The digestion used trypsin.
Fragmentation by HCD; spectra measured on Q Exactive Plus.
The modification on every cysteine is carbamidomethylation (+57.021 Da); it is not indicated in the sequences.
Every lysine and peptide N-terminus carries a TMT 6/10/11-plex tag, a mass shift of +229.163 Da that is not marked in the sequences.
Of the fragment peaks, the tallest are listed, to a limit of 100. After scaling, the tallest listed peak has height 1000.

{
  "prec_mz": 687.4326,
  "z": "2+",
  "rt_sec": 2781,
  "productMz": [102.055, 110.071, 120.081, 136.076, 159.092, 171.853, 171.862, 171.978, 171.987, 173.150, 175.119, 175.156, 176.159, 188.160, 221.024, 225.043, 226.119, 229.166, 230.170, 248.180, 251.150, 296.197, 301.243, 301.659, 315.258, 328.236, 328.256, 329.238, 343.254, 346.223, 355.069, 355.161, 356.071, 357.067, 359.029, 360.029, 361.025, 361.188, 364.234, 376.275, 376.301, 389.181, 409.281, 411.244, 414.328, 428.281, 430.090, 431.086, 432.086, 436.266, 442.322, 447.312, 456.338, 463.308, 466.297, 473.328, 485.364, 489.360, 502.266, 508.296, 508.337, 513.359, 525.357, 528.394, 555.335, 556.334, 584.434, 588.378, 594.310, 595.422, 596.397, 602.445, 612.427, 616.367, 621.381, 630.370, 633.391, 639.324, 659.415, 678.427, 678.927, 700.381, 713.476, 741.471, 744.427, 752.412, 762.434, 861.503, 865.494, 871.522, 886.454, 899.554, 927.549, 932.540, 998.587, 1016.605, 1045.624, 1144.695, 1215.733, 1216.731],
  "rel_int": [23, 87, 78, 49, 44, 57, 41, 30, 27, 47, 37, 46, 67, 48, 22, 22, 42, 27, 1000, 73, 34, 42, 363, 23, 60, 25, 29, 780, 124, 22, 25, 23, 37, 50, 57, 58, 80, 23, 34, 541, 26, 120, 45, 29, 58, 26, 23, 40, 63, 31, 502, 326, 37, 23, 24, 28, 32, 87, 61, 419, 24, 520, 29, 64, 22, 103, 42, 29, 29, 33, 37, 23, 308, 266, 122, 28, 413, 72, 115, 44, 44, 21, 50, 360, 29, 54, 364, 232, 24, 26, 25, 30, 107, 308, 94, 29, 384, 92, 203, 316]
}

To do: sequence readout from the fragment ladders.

Since the precursor at m/z 687.4326 has charge 2+, its neutral mass is 1372.851 Da.

y series, read from the C-terminus, starting from water plus a proton (19.018):
y1 376.275: +357.257 = K(+229.16)
y2 447.312: +71.037 = A
y3 633.391: +186.079 = W
y4 762.434: +129.043 = E
y5 861.503: +99.069 = V
y6 932.540: +71.037 = A
y7 1045.624: +113.084 = L/I
Difference between MH+ and the last y ion: 328.23 = V with the terminal +229.16

Start at 1.007 (a proton) and follow the b series from the N-terminus:
b1 329.238: +328.231 = V with the terminal +229.16
b2 442.322: +113.084 = L/I
b3 513.359: +71.037 = A
b4 612.427: +99.068 = V
b5 741.471: +129.044 = E
b6 927.549: +186.078 = W
b7 998.587: +71.038 = A
The gap from the last b ion to the whole peptide (MH+, less water) is 357.26, which corresponds to K(+229.16)

The peptide matched here is VLAVEWAK; its mass is calculated as 1372.848 Da. Caveat: nothing in these steps tells L from I.

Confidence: 99%
Peak identities: {"376.275": "y(1)", "447.312": "y(2)", "633.391": "y(3)", "762.434": "y(4)", "861.503": "y(5)", "932.540": "y(6)", "1045.624": "y(7)", "329.238": "b(1)", "442.322": "b(2)", "513.359": "b(3)", "612.427": "b(4)", "741.471": "b(5)", "927.549": "b(6)", "998.587": "b(7)", "616.367": "y(3)-NH3", "744.427": "y(4)-H2O", "301.243": "a(1)", "414.328": "a(2)", "485.364": "a(3)", "584.434": "a(4)", "713.476": "a(5)", "899.554": "a(6)", "678.427": "p-H2O++", "102.055": "imm(E)", "159.092": "imm(W)", "230.170": "tag ion", "678.927": "p-H2O++ isotope"}